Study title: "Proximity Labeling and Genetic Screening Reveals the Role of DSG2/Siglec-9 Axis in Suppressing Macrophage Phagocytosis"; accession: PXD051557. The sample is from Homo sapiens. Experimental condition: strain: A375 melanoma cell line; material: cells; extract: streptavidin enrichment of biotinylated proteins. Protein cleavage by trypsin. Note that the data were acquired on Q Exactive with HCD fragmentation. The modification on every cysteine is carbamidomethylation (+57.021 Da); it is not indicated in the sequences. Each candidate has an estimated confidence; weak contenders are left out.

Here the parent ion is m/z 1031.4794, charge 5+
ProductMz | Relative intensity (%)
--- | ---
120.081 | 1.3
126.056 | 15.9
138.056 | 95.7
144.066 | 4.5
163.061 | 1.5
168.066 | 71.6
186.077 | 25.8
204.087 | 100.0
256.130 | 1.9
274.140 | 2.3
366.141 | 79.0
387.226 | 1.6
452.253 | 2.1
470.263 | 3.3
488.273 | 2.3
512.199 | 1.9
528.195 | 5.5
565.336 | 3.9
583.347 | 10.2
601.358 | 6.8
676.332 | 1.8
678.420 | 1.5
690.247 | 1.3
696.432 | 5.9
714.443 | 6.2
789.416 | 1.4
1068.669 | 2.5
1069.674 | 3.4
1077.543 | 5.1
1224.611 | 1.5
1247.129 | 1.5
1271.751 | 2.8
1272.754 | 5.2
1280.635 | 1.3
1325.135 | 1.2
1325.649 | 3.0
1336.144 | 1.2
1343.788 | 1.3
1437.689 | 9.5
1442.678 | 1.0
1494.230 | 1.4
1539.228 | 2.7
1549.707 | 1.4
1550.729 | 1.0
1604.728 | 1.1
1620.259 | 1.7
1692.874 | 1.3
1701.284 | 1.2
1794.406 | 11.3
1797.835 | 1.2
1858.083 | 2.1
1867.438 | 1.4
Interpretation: unknown
Measured neutral mass: 5152.361 Da